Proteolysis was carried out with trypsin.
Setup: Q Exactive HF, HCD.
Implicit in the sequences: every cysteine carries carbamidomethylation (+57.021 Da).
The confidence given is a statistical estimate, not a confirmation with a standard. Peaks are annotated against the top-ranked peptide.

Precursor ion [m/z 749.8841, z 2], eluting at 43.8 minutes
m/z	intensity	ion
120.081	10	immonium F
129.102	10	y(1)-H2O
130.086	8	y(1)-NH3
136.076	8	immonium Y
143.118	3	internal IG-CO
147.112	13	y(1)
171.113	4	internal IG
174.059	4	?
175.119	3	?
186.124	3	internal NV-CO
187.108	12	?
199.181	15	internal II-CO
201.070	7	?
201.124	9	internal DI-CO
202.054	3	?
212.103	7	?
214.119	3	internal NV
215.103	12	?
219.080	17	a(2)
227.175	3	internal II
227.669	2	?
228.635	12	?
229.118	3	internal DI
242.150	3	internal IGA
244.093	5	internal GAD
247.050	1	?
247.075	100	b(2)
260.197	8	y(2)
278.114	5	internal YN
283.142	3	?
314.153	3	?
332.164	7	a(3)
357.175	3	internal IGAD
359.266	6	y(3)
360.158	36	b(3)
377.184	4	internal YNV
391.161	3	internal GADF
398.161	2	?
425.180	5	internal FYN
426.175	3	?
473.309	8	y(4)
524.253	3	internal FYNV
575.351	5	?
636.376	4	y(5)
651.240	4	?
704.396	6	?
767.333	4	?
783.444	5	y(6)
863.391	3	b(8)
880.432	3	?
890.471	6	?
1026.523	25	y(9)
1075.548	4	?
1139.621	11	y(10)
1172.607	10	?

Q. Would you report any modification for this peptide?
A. No modifications to list.

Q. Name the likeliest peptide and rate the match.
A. MDIIGADFYNVLK 99%

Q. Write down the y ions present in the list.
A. y1, y2, y3, y4, y5, y6, y9 and y10.